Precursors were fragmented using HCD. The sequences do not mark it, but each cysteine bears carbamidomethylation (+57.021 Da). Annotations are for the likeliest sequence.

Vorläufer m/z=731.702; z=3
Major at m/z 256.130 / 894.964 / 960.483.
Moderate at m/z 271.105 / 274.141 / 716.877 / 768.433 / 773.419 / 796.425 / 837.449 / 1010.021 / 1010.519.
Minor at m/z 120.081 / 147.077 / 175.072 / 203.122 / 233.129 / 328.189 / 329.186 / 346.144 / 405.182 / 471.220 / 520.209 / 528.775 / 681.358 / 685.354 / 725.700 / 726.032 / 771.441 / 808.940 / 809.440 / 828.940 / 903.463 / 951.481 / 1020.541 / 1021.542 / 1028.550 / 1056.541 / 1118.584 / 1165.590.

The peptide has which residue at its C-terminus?
D (aspartate).

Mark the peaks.
120.081: Imm-F; 147.077: a2; 175.072: b2; 256.130: b3-H2O; 271.105: y2; 274.141: b3; 329.186: internal-IASG; 346.144: internal-VMD; 405.182: b4; 471.220: y4; 520.209: b5; 681.358: y13^2; 685.354: y6; 716.877: y14^2; 725.700: precursor-H2O^3; 726.032: precursor-NH3^3; 773.419: y15^2; 808.940: y16^2; 809.440: y16^2 isotope; 828.940: y17-NH3^2; 837.449: y17^2; 894.964: y18^2; 903.463: y8; 951.481: y19-H2O^2; 960.483: y19^2; 1010.021: y20^2; 1010.519: y20^2 isotope; 1118.584: y10

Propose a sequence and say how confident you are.
SSVMDGAIASGVSKFATLSLHD (prob. 99%)